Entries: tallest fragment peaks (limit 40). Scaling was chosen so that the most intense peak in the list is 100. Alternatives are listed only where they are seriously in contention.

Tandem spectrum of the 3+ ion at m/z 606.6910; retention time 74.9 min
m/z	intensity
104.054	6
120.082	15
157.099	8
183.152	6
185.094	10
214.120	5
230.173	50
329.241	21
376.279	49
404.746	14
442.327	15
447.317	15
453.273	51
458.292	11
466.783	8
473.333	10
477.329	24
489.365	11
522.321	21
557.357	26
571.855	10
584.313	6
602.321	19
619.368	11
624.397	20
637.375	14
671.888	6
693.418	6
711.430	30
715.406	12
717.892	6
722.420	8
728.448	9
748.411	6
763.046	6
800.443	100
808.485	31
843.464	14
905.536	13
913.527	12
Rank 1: [TMT6plex]-VLDQDIPPSFTK[TMT6plex]
ID confidence: 99%
Next best: n/a
PTMs: a TMT 6/10/11-plex tag on the N-terminus and a TMT 6/10/11-plex tag on K12 | Chemical formula: C78[13C]8H138N16[15N]2O24 | Precursor error: +9.4 ppm | Intensity explained: 69% | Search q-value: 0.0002 | Protein: Titin (Ttn, A2ASS6) | Precursor neutral mass: 1817.051 Da | Order not fixed by the main ion series: Q4-D5
Peak identities:
  376.279 y1
  477.329 y2
  624.397 y3
  711.430 y4
  808.485 y5
  404.746 y5++
  905.536 y6
  453.273 y6++
  329.241 b1
  442.327 b2
  557.357 b3
  800.443 b5
  913.527 b6
  693.418 y4-H2O
  157.099 int(PS-CO)
  185.094 int(PS)
  120.082 F immonium
  230.173 cleaved tag

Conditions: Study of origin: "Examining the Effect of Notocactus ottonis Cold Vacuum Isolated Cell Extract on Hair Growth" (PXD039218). The sample: organism: Mus musculus; material: skin; treatment: vehicle (propylene glycol, ethanol, water); time: 1 week; fraction: 4. Proteins were cut into peptides with trypsin. The fragmentation method was HCD, and the measurements were made on Q Exactive.